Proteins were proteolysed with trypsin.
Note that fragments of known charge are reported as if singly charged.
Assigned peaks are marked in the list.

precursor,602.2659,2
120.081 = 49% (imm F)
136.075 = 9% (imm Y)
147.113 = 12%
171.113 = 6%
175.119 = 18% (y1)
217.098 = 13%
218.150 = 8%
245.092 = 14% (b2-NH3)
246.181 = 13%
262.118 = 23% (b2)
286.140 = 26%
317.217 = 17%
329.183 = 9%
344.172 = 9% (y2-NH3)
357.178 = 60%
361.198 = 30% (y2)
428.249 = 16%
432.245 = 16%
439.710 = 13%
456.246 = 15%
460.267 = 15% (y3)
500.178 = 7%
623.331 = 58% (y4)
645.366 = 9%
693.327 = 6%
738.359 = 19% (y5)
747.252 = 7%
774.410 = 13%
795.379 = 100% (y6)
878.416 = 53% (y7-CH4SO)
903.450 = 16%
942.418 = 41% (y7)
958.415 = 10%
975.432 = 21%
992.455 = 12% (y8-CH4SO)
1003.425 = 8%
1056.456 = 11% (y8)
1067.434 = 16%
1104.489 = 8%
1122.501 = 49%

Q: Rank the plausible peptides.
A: FNM[Oxidation]GDYVWR, near certain